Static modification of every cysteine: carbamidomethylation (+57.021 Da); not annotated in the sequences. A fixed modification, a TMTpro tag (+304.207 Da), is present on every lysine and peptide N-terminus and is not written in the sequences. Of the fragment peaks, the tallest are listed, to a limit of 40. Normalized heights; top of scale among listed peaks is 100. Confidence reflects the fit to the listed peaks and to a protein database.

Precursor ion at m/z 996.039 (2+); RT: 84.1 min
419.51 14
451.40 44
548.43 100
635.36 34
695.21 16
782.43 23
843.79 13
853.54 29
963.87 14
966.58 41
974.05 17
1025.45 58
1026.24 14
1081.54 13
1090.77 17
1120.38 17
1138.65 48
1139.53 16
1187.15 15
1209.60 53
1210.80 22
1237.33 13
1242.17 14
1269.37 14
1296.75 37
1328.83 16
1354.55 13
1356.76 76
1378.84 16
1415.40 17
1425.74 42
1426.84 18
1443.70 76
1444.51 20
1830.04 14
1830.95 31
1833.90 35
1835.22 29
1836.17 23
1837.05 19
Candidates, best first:
1. NFETNDLAFSPK 99%
Intensity explained: 67%
Bond coverage: 9 of 11
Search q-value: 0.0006
Protein match: 2-Hydroxyacid oxidase 1 (Hao1, Q9WU19)
Organism: Mus musculus
Observed mass: 1990.063 Da
Order not fixed by the main ion series: N1-F2, T4-N5
Identified fragments:
ion	m/z
y1	451.40
y2	548.43
y3	635.36
b3	695.21
y4	782.43
y5	853.54
y6	966.58
b6	1025.45
y7	1081.54
b7	1138.65
b7 isotope	1139.53
b8	1209.60
b8 isotope	1210.80
y9	1296.75
b9	1356.76
y10	1425.74
y10 isotope	1426.84
b10	1443.70
b10 isotope	1444.51

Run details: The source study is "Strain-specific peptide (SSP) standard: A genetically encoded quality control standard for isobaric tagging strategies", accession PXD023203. The sample comes from Mus musculus. Conditions of this sample: material: liver; mixed channels: liver from 8 mouse strains (129S1/SvImJ, A/J, C57BL/6J, CAST/EiJ, NOD/ShiLtJ, NZO/HlLtJ, PWK/PhJ, WSB/EiJ). The proteins underwent trypsin digestion. The instrument in this experiment was Orbitrap Eclipse; ions were fragmented by CID. Expect fragment mass errors of up to 0.5 m/z.